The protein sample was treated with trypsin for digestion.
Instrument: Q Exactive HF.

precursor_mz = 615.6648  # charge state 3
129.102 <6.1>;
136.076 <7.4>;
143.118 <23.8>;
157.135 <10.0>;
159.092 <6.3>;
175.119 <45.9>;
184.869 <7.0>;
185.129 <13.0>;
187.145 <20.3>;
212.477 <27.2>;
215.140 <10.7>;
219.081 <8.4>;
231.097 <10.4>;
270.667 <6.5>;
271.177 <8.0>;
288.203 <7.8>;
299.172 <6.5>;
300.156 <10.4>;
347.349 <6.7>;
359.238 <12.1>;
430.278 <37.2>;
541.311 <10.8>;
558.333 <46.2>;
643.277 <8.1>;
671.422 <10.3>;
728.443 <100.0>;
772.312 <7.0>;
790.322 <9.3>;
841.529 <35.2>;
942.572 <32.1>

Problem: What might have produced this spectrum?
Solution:
- LADMETEITLGLQAALR, probability 99%

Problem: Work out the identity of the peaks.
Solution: {"175.119": "y1", "288.203": "y2", "359.238": "y3", "430.278": "y4", "558.333": "y5", "671.422": "y6", "728.443": "y7", "841.529": "y8", "942.572": "y9", "185.129": "b2", "300.156": "b3", "790.322": "b7", "271.177": "y2-NH3", "541.311": "y5-NH3", "643.277": "b6-H2O", "772.312": "b7-H2O", "157.135": "a2", "187.145": "internal IT-CO", "215.140": "internal IT", "231.097": "internal ET", "299.172": "internal GLQ"}

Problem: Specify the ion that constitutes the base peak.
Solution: The peak at m/z 728.443 is the ion y7, which here means the last 7 residues (GLQAALR), charge 1+.

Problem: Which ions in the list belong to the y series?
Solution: y1, y2, y3, y4, y5, y6, y7, y8 and y9.

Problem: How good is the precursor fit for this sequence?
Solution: Against the calculated m/z of 615.6644, the error is +0.7 ppm.

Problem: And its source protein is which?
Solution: glutaryl-CoA dehydrogenase (ETF) (SAMN04488557_0199, A0A1I7MTX7, Hyphomicrobium facile), residues 296 to 312.